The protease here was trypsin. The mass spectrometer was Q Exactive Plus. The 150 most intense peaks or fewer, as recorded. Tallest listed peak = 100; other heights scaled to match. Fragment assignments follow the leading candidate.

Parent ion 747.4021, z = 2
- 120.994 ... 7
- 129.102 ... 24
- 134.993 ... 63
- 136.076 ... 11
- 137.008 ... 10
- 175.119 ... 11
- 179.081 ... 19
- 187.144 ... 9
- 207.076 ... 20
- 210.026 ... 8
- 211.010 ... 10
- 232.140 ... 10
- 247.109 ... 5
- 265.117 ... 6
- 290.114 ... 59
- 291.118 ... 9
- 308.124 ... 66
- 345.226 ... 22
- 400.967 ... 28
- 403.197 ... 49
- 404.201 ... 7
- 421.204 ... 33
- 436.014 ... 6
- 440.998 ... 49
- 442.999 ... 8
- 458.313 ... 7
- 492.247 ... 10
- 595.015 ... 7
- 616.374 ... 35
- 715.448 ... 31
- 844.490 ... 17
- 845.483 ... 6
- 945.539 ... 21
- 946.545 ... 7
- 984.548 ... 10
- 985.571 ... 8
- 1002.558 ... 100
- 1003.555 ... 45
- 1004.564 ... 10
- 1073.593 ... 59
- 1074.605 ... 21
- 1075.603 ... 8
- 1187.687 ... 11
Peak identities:
  175.119 y1+ +R
  232.140 y2+ +G
  345.226 y3+ +L
  458.313 y4+ +L
  616.374 y6+ +SA
  715.448 y7+ +V
  844.490 y8+ +E
  945.539 y9+ +T
  1002.558 y10+ +G
  1073.593 y11+ +A
  207.076 b1+ +[Carbamyl]-Y
  308.124 b2+ +T
  421.204 b3+ +L
  492.247 b4+ +A
  984.548 y10-H2O+
  290.114 b2-H2O+
  403.197 b3-H2O+
  179.081 a1+
  136.076 Imm-Y
  291.118 b2-H2O+ isotope
  404.201 b3-H2O+ isotope
  946.545 y9+ isotope
  1003.555 y10+ isotope
  1004.564 y10+ 2nd isotope
  1074.605 y11+ isotope
  1075.603 y11+ 2nd isotope
Possible sequences:
- [Carbamyl]-YTLAGTEVSALLGR, probable
Theoretical neutral mass: 1492.7886 Da
Mass error: +0.7 ppm
Matched intensity: 72%
Bond coverage: 12 of 13
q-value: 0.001
Order taken from the database: S9-A10